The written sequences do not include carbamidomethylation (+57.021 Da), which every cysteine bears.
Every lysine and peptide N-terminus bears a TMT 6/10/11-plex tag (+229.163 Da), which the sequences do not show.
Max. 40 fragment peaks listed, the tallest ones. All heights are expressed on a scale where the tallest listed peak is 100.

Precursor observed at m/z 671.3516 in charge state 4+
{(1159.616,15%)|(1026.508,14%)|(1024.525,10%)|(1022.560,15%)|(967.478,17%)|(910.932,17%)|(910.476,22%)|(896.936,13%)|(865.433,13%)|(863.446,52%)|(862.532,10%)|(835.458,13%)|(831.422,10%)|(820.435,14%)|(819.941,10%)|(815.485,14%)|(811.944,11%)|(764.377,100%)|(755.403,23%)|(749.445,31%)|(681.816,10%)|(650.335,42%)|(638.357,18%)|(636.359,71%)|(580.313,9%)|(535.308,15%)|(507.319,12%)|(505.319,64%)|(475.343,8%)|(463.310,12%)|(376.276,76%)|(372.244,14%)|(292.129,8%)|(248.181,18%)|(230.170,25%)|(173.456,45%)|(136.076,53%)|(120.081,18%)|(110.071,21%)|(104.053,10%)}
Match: AAYDNVYQQLQHCLLMEK - near certain
PTMs: only the fixed ones
Molecular formula: C113[13C]8H190N28[15N]2O34S2
Mass error: +2.3 ppm
Matched intensity: 75%
Bond coverage: 13 of 17
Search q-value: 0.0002
Source protein: Coiled-coil domain-containing protein 63 (CCDC63, Q8NA47)
Protein's organism: Homo sapiens
Observed mass: 2681.377 Da
Stretches of unproven order: A1-A2, Q8-Q11
Identified fragments:
376.28 y1
505.32 y2
636.36 y3
749.45 y4
862.53 y5
1022.56 y6
1159.62 y7
580.31 y7 2+
910.48 y12 2+
372.24 b2
535.31 b3
650.34 b4
764.38 b5
863.45 b6
1026.51 b7
910.93 b13 2+
967.48 b14 2+
819.94 y11-H2O 2+
820.44 y11-NH3 2+
292.13 int(YQ)
104.05 immonium M
110.07 immonium H
136.08 immonium Y
230.17 intact tag

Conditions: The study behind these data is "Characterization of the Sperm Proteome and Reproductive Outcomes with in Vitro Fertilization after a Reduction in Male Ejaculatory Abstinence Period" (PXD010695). The sample was prepared from Homo sapiens. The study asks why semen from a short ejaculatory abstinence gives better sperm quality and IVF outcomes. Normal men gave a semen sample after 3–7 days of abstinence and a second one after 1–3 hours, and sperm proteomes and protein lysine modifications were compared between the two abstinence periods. Recorded for this sample: material: sperm from semen; clinical group: normal. Digestion enzyme: trypsin. Mass spectrometer: Orbitrap Fusion. Fragmentation method: HCD.